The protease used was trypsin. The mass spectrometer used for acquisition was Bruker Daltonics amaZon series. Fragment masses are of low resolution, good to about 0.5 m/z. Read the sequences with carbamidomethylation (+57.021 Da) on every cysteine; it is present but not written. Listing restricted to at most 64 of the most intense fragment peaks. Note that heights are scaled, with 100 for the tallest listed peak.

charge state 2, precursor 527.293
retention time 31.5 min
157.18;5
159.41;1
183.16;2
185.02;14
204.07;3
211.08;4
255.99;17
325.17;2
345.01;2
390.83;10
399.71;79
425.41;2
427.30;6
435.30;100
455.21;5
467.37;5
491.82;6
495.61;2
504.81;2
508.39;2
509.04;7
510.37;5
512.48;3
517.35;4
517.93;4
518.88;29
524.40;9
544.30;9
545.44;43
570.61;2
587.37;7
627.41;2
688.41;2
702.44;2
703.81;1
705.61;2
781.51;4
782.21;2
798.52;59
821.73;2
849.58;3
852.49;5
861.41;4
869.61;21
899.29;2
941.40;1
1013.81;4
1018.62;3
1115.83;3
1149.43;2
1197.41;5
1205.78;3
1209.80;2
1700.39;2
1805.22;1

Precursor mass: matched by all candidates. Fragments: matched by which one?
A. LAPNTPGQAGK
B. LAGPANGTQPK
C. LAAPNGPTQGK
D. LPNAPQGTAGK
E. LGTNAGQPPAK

Which one? C, LAAPNGPTQGK.

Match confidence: 0.99
Annotation:
a2	157.18
b2	185.02
y8-H2O++	390.83
y8++	399.71
y9++	435.30
b5	467.37
y5-H2O	512.48
b6	524.40
y6	587.37
y8-NH3	781.51
y8	798.52
y9-NH3	852.49
y9	869.61